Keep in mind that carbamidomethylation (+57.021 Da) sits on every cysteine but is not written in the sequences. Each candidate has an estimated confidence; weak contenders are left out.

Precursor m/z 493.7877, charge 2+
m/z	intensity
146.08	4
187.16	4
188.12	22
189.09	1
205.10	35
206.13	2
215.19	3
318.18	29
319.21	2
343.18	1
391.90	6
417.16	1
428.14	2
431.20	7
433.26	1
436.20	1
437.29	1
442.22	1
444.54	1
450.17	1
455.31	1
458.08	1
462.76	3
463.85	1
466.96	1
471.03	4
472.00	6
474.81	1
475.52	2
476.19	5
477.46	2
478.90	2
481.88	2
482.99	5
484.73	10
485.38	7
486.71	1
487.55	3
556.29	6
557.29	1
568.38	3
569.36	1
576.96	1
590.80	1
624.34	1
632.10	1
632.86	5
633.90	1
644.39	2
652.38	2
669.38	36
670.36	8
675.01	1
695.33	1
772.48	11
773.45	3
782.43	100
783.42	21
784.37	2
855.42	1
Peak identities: 782.43 [b7], 669.38 [b6], 205.10 [y1], 318.18 [y2], 188.12 [y1-NH3], 783.42 [b7 isotope], 772.48 [y6], 484.73 [prec-H2O^2], 670.36 [b6 isotope], 431.20 [y3], 556.29 [b5], 773.45 [y6 isotope], 215.19 [b2], 557.29 [b5 isotope]
First choice: DVKNVIIW
Chance of being right: 99%
Not ruled out: none found
Modifications: none
Precursor error: +1.2 ppm
Share of listed intensity explained: 74%
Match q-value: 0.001
Source protein: Malate dehydrogenase, cytoplasmic (MDH1, P40925)
Species: Homo sapiens
Order not fixed by the main ion series: D1-V2, K3-V5

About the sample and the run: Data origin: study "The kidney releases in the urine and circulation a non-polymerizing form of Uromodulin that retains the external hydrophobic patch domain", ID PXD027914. Organism(s): Homo sapiens. Sample conditions: method: Orbitrap Fusion Lumos, chymotrypsin digest, CID. Proteolytic enzyme: chymotrypsin. Which fragmentation method? CID. Fragment m/z values are accurate only to about 0.5.